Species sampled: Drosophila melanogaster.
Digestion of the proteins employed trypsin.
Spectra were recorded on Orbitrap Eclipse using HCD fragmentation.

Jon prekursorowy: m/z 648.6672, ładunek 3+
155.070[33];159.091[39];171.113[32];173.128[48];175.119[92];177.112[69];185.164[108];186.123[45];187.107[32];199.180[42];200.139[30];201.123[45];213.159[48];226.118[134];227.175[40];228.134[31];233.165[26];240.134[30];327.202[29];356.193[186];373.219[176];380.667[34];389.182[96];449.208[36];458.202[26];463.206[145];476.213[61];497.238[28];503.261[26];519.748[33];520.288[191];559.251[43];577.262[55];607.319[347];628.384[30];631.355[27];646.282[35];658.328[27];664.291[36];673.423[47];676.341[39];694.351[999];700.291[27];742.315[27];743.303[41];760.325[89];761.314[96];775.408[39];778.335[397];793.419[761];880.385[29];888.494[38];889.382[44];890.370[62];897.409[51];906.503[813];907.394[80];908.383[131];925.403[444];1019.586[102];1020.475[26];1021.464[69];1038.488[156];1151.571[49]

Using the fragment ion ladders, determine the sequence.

For the precursor at m/z 648.6672 in charge state 3+, the neutral mass is 1942.980 Da.

y ions: C-terminus first, starting mass water plus a proton (19.018):
y1 175.119: +156.101 = R
y3 373.219: +198.100 = maybe P + T; order not shown
y4 520.288: +147.069 = F
y5 607.319: +87.031 = S
y6 694.351: +87.032 = S
y7 793.419: +99.068 = V
y8 906.503: +113.084 = L/I
y9 1019.586: +113.083 = L/I
Taking the last y ion from MH+ leaves 924.40 = a stretch that the mass alone does not identify

b series from the N-terminal end, starting value H+ (1.007):
b2 226.118: +225.111 = maybe P + Q; order not shown
b3 389.182: +163.064 = Y
b4 476.213: +87.031 = S
b5 577.262: +101.049 = T
b6 664.291: +87.029 = S
b7 778.335: +114.044 = N
b8 925.403: +147.068 = F
b9 1038.488: +113.085 = L/I
b10 1151.571: +113.083 = L/I

Sequence with mass gaps: <gap 225.111>YSTSNFLLVSSF<gap 198.100>R. L = Leu or Ile.

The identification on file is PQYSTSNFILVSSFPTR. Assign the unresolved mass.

- PQ: calculated 225.111, observed 225.111
- PT: calculated 198.100, observed 198.100
The peptide's calculated mass is 1942.979 Da.

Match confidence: 99%
Ions assigned: y1 (175.119); int(LV-CO) (185.164); int(VS) (187.107); int(IL-CO) (199.180); int(LV) (213.159); b2 (226.118); int(IL) (227.175); y3-NH3 (356.193); y3 (373.219); b3 (389.182); b4-H2O (458.202); b4 (476.213); y4-NH3 (503.261); y4 (520.288); b5-H2O (559.251); b5 (577.262); y5 (607.319); b6-H2O (646.282); b6 (664.291); y6-H2O (676.341); y6 (694.351); b7-H2O (760.325); b7-NH3 (761.314); y7-H2O (775.408); b7 (778.335); y7 (793.419); y8-H2O (888.494); a8 (897.409); y8 (906.503); b8-H2O (907.394); b8-NH3 (908.383); b8 (925.403); y9 (1019.586); b9-H2O (1020.475); b9-NH3 (1021.464); b9 (1038.488); b10 (1151.571)